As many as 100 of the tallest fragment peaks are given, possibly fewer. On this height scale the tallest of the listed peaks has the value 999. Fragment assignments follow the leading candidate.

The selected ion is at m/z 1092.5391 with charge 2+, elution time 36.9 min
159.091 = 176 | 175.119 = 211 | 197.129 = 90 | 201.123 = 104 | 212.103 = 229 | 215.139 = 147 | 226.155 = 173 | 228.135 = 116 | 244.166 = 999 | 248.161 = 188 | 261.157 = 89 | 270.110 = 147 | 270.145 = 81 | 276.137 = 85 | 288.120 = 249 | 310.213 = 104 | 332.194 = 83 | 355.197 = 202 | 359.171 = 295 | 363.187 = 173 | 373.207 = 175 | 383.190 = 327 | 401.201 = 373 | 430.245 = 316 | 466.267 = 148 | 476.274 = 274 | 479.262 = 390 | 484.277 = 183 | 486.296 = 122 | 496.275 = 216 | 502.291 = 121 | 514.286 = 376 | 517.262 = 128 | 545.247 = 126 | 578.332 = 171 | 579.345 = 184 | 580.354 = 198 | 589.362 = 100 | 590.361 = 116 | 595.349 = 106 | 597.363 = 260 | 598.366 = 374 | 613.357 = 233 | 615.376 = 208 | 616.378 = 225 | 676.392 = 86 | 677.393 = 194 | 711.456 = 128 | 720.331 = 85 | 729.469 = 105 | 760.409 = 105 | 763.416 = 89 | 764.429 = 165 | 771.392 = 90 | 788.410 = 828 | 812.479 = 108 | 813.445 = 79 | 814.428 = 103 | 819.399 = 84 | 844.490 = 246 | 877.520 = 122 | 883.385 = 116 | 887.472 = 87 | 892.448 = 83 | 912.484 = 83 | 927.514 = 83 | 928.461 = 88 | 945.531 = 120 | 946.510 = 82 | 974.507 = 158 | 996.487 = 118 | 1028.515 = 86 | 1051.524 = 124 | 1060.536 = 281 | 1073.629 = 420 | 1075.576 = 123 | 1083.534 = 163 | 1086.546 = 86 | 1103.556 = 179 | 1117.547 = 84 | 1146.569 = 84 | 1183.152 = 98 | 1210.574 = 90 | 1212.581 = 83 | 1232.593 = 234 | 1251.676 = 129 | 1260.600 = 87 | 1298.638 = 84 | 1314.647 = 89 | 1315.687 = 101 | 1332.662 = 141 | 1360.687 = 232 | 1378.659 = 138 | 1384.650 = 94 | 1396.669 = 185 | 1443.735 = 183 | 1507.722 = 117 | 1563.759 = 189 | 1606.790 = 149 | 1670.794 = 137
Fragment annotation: 244.166 -> y2, 430.245 -> y3, 788.410 -> y6, 887.472 -> y7, 974.507 -> y8, 1103.556 -> y9, 1232.593 -> y10, 1360.687 -> y11, 1507.722 -> y12, 1670.794 -> y13, 892.448 -> y14++, 288.120 -> b3, 401.201 -> b4, 514.286 -> b5, 1210.574 -> b10, 1396.669 -> b12, 226.155 -> y2-H2O, 771.392 -> y6-NH3, 1443.735 -> y12-CH4SO, 1606.790 -> y13-CH4SO, 270.110 -> b3-H2O, 383.190 -> b4-H2O, 496.275 -> b5-H2O, 1146.569 -> b10-CH4SO, 1332.662 -> b12-CH4SO, 1378.659 -> b12-H2O, 373.207 -> a4, 486.296 -> a5, 1060.536 -> parent-CH4SO++, 1083.534 -> parent-H2O++, 359.171 -> internal PNF, 545.247 -> internal PNFW, 159.091 -> immonium W
Best match: ETGILYM[+15.9949]KEESVPNFWPK
Match probability: 0.99
Theoretical neutral mass: 2183.0609 Da; Share of listed intensity explained: 44%; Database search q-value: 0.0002; Stretches of unproven order: E1-G3, P13-F15, P17-K18

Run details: The sample was sourced from Pocillopora acuta. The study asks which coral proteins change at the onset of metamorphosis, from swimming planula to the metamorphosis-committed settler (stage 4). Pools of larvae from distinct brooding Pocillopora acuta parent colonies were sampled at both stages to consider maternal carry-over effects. The sample: material: whole larvae (pool of 10); time: stage 4 settler. Digested with trypsin. Instrument: Q Exactive HF; fragmentation: HCD.